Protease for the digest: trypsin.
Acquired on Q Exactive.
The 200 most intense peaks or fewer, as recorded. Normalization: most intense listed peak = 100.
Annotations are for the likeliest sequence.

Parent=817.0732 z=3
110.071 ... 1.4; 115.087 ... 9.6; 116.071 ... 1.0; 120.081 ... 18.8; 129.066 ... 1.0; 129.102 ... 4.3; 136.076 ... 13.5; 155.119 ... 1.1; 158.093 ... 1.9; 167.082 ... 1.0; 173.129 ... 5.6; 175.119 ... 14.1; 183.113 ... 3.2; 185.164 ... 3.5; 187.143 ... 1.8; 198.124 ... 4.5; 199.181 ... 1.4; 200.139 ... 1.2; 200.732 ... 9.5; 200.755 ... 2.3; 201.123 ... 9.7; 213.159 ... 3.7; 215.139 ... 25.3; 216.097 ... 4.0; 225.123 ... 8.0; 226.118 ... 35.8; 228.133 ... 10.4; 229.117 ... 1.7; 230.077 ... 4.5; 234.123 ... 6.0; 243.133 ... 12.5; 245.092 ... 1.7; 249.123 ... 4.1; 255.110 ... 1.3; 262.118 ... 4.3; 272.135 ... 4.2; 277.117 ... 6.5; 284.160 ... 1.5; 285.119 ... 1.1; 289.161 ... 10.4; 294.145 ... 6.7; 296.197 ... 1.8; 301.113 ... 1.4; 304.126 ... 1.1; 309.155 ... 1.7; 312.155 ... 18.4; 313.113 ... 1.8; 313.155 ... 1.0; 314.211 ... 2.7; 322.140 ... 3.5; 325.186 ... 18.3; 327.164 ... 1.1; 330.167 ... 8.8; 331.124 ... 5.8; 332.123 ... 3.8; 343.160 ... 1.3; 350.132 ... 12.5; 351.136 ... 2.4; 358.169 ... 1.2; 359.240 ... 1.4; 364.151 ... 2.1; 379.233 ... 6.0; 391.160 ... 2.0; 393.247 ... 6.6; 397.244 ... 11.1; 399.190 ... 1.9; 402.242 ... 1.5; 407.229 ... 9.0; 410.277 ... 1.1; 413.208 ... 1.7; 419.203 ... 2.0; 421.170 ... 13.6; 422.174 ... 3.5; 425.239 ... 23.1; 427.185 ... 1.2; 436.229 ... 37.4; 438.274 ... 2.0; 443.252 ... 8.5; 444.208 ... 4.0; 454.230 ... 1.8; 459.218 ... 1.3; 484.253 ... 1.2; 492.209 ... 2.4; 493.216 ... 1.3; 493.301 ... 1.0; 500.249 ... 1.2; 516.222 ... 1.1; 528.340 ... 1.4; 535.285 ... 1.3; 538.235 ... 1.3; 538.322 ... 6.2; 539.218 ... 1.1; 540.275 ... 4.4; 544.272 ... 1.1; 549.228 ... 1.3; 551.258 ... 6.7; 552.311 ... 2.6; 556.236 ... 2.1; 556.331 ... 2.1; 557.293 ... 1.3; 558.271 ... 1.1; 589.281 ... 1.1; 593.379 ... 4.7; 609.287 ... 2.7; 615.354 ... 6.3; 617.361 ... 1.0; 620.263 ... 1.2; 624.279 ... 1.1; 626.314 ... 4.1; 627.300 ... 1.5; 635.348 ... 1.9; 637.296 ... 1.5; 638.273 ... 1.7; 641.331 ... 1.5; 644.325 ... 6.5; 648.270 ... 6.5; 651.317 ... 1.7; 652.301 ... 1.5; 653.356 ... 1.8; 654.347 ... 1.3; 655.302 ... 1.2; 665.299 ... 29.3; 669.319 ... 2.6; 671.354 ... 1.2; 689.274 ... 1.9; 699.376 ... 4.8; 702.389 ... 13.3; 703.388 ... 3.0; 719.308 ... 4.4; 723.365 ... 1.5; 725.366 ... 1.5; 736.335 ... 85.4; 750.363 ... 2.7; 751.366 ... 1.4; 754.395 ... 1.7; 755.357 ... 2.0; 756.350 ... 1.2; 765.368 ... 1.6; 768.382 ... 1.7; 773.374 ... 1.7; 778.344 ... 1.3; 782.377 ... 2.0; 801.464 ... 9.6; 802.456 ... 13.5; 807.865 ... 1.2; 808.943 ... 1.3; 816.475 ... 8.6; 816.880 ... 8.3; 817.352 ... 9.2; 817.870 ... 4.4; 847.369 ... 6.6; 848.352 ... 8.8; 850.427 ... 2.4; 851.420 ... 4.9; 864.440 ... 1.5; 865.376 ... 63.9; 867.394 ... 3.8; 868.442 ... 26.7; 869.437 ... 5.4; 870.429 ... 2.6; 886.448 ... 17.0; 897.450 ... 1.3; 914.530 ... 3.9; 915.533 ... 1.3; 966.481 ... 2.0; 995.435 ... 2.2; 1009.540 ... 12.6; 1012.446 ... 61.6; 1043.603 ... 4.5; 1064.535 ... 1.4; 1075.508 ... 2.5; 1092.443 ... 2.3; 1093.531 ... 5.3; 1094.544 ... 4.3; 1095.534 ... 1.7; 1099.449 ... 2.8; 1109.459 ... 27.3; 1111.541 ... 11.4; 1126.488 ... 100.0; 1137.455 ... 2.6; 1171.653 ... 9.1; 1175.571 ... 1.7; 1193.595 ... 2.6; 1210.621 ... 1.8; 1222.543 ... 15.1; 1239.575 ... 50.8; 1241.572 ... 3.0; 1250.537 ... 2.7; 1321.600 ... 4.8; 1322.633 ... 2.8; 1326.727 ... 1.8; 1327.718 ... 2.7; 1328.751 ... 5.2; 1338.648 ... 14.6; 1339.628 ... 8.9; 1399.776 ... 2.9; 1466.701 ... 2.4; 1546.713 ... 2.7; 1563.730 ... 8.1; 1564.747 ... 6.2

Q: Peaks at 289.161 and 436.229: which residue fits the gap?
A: Gap: 147.068 | Match: phenylalanine (F) | Residue mass: 147.068

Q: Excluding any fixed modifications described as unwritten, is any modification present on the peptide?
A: Nope.

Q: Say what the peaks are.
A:
175.119 → y1 +R
289.161 → y2 +N
436.229 → y3 +F
551.258 → y4 +D
665.299 → y5 +N
736.335 → y6 +A
865.376 → y7 +E
1012.446 → y8 +F
1126.488 → y9 +N
1239.575 → y10 +L
1338.648 → y11 +V
1466.701 → y12 +Q
782.377 → y13^2 +P
243.133 → b2 +EL
330.167 → b3 +S
443.252 → b4 +L
556.331 → b5 +L
671.354 → b6 +D
886.448 → b8 +NT
1210.621 → b11 +PQV
158.093 → y1-NH3
272.135 → y2-NH3
419.203 → y3-NH3
648.270 → y5-NH3
719.308 → y6-NH3
847.369 → y7-H2O
848.352 → y7-NH3
1109.459 → y9-NH3
1222.543 → y10-NH3
1321.600 → y11-NH3
1546.713 → y13-NH3
773.374 → y13-H2O^2
1095.534 → y19-NH3^2
225.123 → b2-H2O
312.155 → b3-H2O
425.239 → b4-H2O
538.322 → b5-H2O
653.356 → b6-H2O
768.382 → b7-NH3
868.442 → b8-H2O
966.481 → b9-NH3
1193.595 → b11-NH3
215.139 → a2
528.340 → a5
173.129 → LS-CO internal
183.113 → LS-H2O internal
185.164 → VL-CO internal
198.124 → PQ-CO internal
200.139 → QV-CO internal
201.123 → LS internal
213.159 → VL internal
216.097 → NT internal
226.118 → PQ internal
228.133 → QV internal
229.117 → LD internal
230.077 → DN internal
234.123 → NF-CO internal
249.123 → FE-CO internal
262.118 → NF internal
277.117 → FE internal
301.113 → AND internal
309.155 → TPQ-H2O internal
313.113 → DNT-H2O internal
325.186 → PQV internal
327.164 → TPQ internal
331.124 → DNT internal
343.160 → LDN internal
391.160 → NFE internal
438.274 → PQVL internal
444.208 → LDNT internal
552.311 → PQVLN internal
699.376 → PQVLNF internal
120.081 → immonium F
313.155 → b3-H2O M+1

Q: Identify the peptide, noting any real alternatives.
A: ELSLLDNTPQVLNFEANDFNR
Estimated confidence: 99%

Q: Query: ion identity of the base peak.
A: At m/z 1126.488 the ion is y9, which denotes the last 9 residues (NFEANDFNR), charge 1+.

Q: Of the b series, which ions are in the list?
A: b2, b3, b4, b5, b6, b8 and b11.

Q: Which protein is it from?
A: Apolipophorins (LOC408961, A0A7M7SQ18), residues 2353 to 2373.

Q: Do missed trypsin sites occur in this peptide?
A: Missed sites: 0.